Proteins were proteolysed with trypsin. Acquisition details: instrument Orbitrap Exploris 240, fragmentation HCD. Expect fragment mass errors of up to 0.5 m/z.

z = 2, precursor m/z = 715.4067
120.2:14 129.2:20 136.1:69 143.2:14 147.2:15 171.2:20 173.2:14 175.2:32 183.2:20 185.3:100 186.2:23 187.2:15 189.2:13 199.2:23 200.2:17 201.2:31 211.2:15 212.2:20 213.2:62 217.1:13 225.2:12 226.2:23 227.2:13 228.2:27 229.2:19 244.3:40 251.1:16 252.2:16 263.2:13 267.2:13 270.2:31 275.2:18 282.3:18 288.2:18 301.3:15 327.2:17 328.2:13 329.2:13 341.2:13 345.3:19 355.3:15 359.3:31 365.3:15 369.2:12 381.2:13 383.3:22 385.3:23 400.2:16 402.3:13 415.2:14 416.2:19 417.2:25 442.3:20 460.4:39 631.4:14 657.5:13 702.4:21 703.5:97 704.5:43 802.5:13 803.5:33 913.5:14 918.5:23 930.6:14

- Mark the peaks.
  147.2  y1
244.3  y2
345.3  y3
703.5  y6
802.5  y7
930.6  y8
213.2  b2
129.2  y1-H2O
226.2  y2-H2O
327.2  y3-H2O
282.3  b3-H2O
383.3  b4-H2O
185.3  a2
120.2  imm. F
704.5  y6 isotope

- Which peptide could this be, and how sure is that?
  1) IVSTVQVPNFTPK: secure, 99%

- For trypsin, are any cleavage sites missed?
  The peptide contains none.

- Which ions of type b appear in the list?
  b2.

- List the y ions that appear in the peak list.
  y1, y2, y3, y6, y7 and y8.

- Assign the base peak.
  Peak at m/z 185.3, assigned a2: the first 2 residues (IV), charge 1+, minus CO.